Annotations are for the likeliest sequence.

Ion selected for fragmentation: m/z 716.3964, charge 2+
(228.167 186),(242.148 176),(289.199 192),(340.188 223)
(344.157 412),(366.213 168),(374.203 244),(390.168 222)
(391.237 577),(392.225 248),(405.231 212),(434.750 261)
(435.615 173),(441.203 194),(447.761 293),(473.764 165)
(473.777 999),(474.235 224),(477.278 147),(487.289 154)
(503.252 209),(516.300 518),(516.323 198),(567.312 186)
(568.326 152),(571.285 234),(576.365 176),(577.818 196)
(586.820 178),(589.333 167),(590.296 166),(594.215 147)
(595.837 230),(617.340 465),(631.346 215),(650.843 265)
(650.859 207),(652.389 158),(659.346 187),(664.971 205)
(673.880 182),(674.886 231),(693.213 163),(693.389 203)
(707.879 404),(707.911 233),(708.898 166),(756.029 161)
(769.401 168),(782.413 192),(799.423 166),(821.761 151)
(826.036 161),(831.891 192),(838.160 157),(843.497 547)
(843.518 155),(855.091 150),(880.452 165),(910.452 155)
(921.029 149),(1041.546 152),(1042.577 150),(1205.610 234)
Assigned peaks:
ion	m/z
y3 +NQL	374.203
y9	1041.546
b2 +VK	228.167
b3 +Y	391.237
b5 +PE	617.340
b7 +LL	843.497
b10²⁺ +NTN	586.820
b11²⁺ +Q	650.843
y2-H2O	242.148
y5-H2O	571.285
b10-H2O²⁺	577.818
a5	589.333
precursor-NH3²⁺	707.879
internal PEL	340.188
internal TNQ	344.157
internal YPE	390.168
internal YPEL	503.252
internal PELLN	567.312
Top hit: VKYPELLNTNQL [0.99]
Error: +0.9 ppm | Matched intensity: 34% | Backbone bonds with an ion: 7 of 11 | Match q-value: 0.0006 | Source protein: Secretogranin-2 (Scg2, Q03517) | Species: Mus musculus | Stretches of unproven order: V1-K2, P4-E5, N8-T9

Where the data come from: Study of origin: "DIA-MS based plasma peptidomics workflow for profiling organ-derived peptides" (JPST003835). The analysed material came from Mus musculus. Experimental condition: material: pancreas; extract: endogenous peptide extract. No protease was added before measurement. Spectra from timsTOF HT.